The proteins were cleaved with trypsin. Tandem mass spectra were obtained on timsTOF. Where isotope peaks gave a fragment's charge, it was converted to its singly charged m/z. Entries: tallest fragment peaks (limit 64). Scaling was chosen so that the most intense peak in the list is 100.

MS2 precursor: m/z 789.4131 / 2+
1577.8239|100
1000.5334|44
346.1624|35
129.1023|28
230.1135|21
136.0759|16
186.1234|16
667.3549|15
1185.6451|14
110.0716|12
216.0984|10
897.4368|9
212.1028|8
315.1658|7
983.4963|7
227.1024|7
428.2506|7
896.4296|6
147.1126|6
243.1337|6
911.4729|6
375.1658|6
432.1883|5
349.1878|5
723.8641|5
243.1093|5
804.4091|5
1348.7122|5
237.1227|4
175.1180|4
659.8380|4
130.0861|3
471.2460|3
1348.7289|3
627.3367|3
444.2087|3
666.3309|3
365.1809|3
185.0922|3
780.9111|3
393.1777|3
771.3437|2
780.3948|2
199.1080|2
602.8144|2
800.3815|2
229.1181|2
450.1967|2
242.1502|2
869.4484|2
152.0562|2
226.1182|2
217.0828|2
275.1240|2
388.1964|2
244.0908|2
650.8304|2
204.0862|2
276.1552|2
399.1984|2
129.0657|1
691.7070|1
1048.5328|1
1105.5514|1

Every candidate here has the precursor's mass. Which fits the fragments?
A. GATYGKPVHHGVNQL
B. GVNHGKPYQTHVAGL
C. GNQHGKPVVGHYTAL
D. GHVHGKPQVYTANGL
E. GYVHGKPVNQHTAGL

GATYGKPVHHGVNQL, listed as A. Count the b and y ions that match: 15 for A, 2 for B, 1 for C, 2 for D and 2 for E.

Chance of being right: 99%
Interpreted peaks:
* 667.35 = y6
* 804.41 = y7
* 1000.53 = y9
* 1185.65 = y11
* 1348.71 = y12
* 129.07 = b2
* 230.11 = b3
* 393.18 = b4
* 450.20 = b5
* 911.47 = b9
* 1048.53 = b10
* 1105.55 = b11
* 602.81 = b12 2+
* 659.84 = b13 2+
* 723.86 = b14 2+
* 242.15 = y2-H2O
* 243.13 = y2-NH3
* 983.50 = y9-NH3
* 212.10 = b3-H2O
* 375.17 = b4-H2O
* 432.19 = b5-H2O
* 650.83 = b13-H2O 2+
* 365.18 = a4
* 1577.82 = precursor
* 349.19 = internal YGK
* 399.20 = internal GVNQ
* 471.25 = internal PVHH
* 627.34 = internal PVHHGV
* 110.07 = imm(H)
* 136.08 = imm(Y)